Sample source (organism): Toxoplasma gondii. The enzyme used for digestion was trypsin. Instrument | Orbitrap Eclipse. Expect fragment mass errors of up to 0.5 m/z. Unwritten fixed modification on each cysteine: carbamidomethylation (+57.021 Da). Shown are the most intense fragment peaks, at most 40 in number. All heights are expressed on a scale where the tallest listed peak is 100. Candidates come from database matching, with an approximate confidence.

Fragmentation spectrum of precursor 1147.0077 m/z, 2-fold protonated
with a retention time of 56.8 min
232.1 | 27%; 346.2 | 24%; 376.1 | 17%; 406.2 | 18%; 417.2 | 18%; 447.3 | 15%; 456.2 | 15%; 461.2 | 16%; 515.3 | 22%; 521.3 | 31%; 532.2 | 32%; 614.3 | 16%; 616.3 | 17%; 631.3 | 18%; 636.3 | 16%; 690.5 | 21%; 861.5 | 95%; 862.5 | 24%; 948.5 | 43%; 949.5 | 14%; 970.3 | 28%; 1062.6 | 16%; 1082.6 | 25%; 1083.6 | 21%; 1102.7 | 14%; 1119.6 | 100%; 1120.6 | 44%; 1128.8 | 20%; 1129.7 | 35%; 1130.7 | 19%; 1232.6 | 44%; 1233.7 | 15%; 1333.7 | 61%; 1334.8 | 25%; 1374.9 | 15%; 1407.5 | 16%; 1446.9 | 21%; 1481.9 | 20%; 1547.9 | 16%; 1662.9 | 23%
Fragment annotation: 232.1 is b2 | 346.2 is b3 | 406.2 is y3 | 417.2 is b4 | 515.3 is b5-NH3 | 521.3 is y4 | 532.2 is b5 | 614.3 is b6-NH3 | 631.3 is b6 | 636.3 is y5 | 861.5 is y7 | 862.5 is y7 isotope | 948.5 is y8 | 949.5 is y8 isotope | 1062.6 is y9 | 1102.7 is y20-H2O^2 or y10-NH3 | 1119.6 is y10 | 1120.6 is y10 isotope | 1232.6 is y11 | 1233.7 is y11 isotope | 1333.7 is y12 | 1334.8 is y12 isotope | 1446.9 is y13 | 1547.9 is y14 | 1662.9 is y15
Ranking:
1. ACNADVDTLTLGNSPQDDCVK | almost certain
Molecular formula: C91H149N27O38S2; Calculated monoisotopic mass: 2291.9998 Da; Precursor mass error: +0.4 ppm; Bond coverage: 16 of 20; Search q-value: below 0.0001; Measured neutral mass: 2292.001 Da; Residues whose order the peaks leave open: A1-C2, P15-Q16, C19-K21